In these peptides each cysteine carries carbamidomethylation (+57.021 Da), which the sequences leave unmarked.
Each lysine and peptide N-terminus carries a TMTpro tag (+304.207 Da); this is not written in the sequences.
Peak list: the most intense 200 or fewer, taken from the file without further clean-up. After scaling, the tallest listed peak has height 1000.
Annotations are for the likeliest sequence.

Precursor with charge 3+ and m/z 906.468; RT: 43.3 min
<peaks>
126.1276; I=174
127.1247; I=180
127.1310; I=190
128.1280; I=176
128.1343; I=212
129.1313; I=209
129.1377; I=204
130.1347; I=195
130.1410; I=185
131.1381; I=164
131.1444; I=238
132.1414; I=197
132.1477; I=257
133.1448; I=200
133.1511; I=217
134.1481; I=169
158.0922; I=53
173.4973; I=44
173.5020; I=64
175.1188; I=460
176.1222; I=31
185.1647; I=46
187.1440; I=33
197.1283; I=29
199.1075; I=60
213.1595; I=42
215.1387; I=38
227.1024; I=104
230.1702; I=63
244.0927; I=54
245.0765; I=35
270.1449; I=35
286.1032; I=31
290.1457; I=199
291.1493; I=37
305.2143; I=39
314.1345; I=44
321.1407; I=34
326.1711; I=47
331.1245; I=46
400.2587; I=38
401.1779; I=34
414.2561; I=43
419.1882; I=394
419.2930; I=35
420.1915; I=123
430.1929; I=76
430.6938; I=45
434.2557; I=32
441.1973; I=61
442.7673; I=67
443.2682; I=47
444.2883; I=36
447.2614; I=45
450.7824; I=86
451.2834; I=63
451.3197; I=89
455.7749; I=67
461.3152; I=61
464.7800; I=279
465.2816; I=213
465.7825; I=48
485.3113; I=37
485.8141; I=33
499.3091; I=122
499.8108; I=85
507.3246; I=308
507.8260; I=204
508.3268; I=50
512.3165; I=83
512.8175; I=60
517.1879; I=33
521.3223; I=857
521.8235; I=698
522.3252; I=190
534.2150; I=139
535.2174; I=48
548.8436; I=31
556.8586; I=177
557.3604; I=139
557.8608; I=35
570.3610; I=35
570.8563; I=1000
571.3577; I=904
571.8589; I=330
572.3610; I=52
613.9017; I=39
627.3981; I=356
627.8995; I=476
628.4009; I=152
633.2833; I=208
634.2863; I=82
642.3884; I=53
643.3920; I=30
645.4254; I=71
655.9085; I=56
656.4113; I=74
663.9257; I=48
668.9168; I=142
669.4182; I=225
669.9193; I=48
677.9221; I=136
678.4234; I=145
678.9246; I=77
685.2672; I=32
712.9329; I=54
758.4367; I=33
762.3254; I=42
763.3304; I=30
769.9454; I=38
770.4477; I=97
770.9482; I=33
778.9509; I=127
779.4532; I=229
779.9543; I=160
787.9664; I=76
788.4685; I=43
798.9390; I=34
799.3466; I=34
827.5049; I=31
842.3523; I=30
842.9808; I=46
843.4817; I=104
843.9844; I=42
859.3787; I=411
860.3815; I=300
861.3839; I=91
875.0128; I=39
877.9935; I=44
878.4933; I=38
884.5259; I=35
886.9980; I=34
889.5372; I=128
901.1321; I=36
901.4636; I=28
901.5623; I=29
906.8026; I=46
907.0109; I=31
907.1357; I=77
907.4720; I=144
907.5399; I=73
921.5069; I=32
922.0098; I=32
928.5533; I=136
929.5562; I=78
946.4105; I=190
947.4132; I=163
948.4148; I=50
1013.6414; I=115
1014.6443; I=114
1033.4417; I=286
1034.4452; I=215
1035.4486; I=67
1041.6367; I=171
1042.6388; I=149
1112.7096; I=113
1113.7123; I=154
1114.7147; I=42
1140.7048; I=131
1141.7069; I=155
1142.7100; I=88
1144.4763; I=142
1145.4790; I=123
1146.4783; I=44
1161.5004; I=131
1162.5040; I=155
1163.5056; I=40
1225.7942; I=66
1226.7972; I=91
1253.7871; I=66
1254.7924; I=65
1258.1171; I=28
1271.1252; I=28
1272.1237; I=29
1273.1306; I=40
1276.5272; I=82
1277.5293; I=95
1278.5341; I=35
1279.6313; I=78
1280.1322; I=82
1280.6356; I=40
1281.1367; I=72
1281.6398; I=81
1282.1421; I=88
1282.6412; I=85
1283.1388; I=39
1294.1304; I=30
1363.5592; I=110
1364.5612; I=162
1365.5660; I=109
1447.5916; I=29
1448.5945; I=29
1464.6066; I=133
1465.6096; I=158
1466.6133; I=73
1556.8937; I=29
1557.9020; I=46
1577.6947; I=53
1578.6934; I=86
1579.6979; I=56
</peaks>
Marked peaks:
  126.1276 tag reporter
  127.1247 tag reporter
  127.1310 tag reporter
  128.1280 tag reporter
  128.1343 tag reporter
  129.1313 tag reporter
  129.1377 tag reporter
  130.1347 tag reporter
  130.1410 tag reporter
  131.1381 tag reporter
  131.1444 tag reporter
  132.1414 tag reporter
  132.1477 tag reporter
  133.1448 tag reporter
  133.1511 tag reporter
  134.1481 tag reporter
  158.0922 y1-NH3
  175.1188 y1
  176.1222 y1 M+1
  185.1647 int. LV-CO
  187.1440 int. TL-CO
  197.1283 int. TL-H2O
  199.1075 int. PT
  213.1595 int. LV
  215.1387 int. TL
  227.1024 int. PE
  244.0927 int. DQ
  245.0765 int. DE
  270.1449 int. TPA
  290.1457 y2
  291.1493 y2 M+1
  305.2143 cleaved tag
  314.1345 int. SPE
  326.1711 int. PEV
  331.1245 int. SDQ
  401.1779 y3-H2O
  414.2561 b5++
  419.1882 y3
  420.1915 y3 M+1
  430.1929 y7++
  430.6938 y7++ M+1
  441.1973 int. PEVD
  455.7749 b6-H2O++
  461.3152 b1
  464.7800 b6++
  465.2816 b6++ M+1
  465.7825 b6++ M+2
  512.3165 b7-H2O++
  512.8175 b7-H2O++ M+1
  517.1879 y4-NH3
  521.3223 b7++
  521.8235 b7++ M+1
  522.3252 b7++ M+2
  534.2150 y4
  535.2174 y4 M+1
  570.8563 b8++
  571.3577 b8++ M+1
  571.8589 b8++ M+2
  572.3610 b8++ M+3
  627.3981 b9++
  627.8995 b9++ M+1
  628.4009 b9++ M+2
  633.2833 y5
  634.2863 y5 M+1
  642.3884 b3-NH3
  643.3920 b3-NH3 M+1
  668.9168 b10-H2O++
  669.4182 b10-H2O++ M+1
  669.9193 b10-H2O++ M+2
  677.9221 b10++
  678.4234 b10++ M+1
  678.9246 b10++ M+2
  685.2672 int. PEVDED
  762.3254 y6
  763.3304 y6 M+1
  769.9454 b12-H2O++
  778.9509 b12++
  779.4532 b12++ M+1
  779.9543 b12++ M+2
  827.5049 b5
  842.3523 y7-NH3
  842.9808 b13++
  859.3787 y7
  860.3815 y7 M+1
  861.3839 y7 M+2
  921.5069 b15-NH3++
  922.0098 b15-NH3++ M+1
  928.5533 b6
  929.5562 b6 M+1
  946.4105 y8
  947.4132 y8 M+1
  948.4148 y8 M+2
  1013.6414 a7
  1014.6443 a7 M+1
  1033.4417 y9
  1034.4452 y9 M+1
  1035.4486 y9 M+2
  1041.6367 b7
  1042.6388 b7 M+1
  1112.7096 a8
  1113.7123 a8 M+1
  1114.7147 a8 M+2
  1140.7048 b8
  1141.7069 b8 M+1
  1142.7100 b8 M+2
  1144.4763 y10-NH3
  1145.4790 y10-NH3 M+1
  1146.4783 y10-NH3 M+2
  1161.5004 y10
  1162.5040 y10 M+1
  1163.5056 y10 M+2
  1225.7942 a9
  1226.7972 a9 M+1
  1253.7871 b9
  1254.7924 b9 M+1
  1276.5272 y11
  1277.5293 y11 M+1
  1278.5341 y11 M+2
  1363.5592 y12
  1364.5612 y12 M+1
  1365.5660 y12 M+2
  1447.5916 y13-NH3
  1448.5945 y13-NH3 M+1
  1464.6066 y13
  1465.6096 y13 M+1
  1466.6133 y13 M+2
  1556.8937 b12
  1557.9020 b12 M+1
  1577.6947 y14
  1578.6934 y14 M+1
  1579.6979 y14 M+2
Hits:
  RPTPATLVLTSDQSSPEVDEDR, 0.99
PTMs: only the fixed ones; Formula: C108[13C]7H190N30[15N]2O43; Calculated mass: 2716.3840 Da; Matched intensity: 81%; Backbone bonds with an ion: 18 of 21; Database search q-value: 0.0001; Source protein: Protein phosphatase 1 regulatory subunit 1A (Ppp1r1a, P19103); Location: 33-54

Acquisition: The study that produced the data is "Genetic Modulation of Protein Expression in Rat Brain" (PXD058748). Sample: Rattus norvegicus. Experimental condition: material: whole brain. Protease used: trypsin. These are HCD spectra acquired on Orbitrap Fusion.